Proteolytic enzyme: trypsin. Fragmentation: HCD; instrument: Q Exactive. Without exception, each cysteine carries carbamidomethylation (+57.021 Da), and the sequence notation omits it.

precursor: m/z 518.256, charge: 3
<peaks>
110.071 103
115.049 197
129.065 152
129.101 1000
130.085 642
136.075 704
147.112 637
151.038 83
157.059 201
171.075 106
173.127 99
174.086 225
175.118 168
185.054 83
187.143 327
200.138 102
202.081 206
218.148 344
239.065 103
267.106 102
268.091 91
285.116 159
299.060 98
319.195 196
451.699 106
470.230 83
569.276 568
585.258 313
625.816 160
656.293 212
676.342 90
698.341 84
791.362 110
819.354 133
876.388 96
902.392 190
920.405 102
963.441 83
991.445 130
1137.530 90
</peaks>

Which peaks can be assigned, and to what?
y1 +K (147.112), y2 +A (218.148), y3 +T (319.195), y8^2 (470.230), y10^2 +PT (569.276), y11^2 +L (625.816), y12^2 +T (676.342), b2 +NS (202.081), y1-18 (129.101), y1-17 (130.085), y2-18 (200.138), b2-17 (185.054), b3-18 (285.116), a2 (174.086), int. PTRDD (585.258), int. PTRDDA (656.293), imm(Y) (136.075)

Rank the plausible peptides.
NSTLPTRDDAYTAK
Probability correct: 99%
Competing matches: none

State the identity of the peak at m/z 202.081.
m/z 202.081 = b2; the first 2 residues (NS), charge 1+.